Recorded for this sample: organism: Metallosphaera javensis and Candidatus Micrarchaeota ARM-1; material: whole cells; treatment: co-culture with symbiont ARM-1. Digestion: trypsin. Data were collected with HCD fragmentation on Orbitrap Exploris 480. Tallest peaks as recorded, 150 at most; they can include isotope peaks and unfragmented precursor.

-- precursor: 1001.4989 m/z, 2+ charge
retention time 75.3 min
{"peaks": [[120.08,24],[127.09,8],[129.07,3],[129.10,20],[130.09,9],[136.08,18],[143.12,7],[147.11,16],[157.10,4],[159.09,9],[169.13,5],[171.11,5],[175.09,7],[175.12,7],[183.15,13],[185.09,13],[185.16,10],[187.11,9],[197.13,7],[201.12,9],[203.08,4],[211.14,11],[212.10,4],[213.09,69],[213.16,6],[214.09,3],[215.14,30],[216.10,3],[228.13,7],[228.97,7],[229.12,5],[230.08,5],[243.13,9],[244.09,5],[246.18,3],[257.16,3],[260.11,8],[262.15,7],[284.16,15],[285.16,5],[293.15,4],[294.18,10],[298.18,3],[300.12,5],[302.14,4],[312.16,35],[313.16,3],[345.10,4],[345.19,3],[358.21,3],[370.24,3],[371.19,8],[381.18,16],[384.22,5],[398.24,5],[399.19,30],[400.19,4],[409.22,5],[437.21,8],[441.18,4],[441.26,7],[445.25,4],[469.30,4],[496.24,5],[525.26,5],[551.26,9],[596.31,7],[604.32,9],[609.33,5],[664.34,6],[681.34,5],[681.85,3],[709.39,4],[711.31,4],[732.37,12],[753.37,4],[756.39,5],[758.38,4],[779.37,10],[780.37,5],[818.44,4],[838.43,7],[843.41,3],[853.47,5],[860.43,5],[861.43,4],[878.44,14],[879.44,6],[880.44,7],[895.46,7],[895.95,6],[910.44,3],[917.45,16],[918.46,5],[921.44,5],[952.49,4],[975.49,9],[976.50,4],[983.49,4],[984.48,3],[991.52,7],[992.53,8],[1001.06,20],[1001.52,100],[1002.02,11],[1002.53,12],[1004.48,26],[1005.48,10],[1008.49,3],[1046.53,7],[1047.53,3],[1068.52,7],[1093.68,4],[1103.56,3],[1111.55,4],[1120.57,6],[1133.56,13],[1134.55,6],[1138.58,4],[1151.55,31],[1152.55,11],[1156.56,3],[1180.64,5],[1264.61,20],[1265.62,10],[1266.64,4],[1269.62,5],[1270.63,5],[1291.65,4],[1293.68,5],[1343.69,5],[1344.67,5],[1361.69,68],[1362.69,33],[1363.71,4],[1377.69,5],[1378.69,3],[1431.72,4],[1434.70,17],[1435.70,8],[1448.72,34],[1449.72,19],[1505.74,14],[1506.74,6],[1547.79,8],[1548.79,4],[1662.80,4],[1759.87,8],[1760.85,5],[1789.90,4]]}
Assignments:
120.08	imm F
129.10	y1-H2O+
130.09	y1-NH3+
136.08	imm Y
147.11	y1+
215.14	a2+
243.13	b2+
284.16	VSP internal
294.18	y2+
298.18	SPL internal
302.14	DVS internal
312.16	PDV internal
313.16	PDV internal 13C
358.21	PLF internal
399.19	PDVS internal
400.19	PDVS internal 13C
445.25	SPLF internal
496.24	PDVSP internal
604.32	y4+
609.33	PDVSPL internal
681.34	y12++
681.85	y12++ 13C
732.37	y6+
843.41	y7-NH3+
860.43	y7+
861.43	y7+ 13C
880.44	y16++
917.45	y8+
918.46	y8+ 13C
1004.48	y9+
1005.48	y9+ 13C
1151.55	y10+
1152.55	y10+ 13C
1270.63	b12+
1343.69	y12-H2O+
1344.67	y12-NH3+
1361.69	y12+
1362.69	y12+ 13C
1448.72	y13+
1449.72	y13+ 13C
1547.79	y14+
1548.79	y14+ 13C
1662.80	y15+
1759.87	y16+
Plausible peptides:
1. EIPDVSPLFSGQGAYFFK [0.99]
Mods: none
Molecular formula: C96H136N20O27
Error: -2.6 ppm
Matched intensity: 41%
Bonds covered: 13 of 17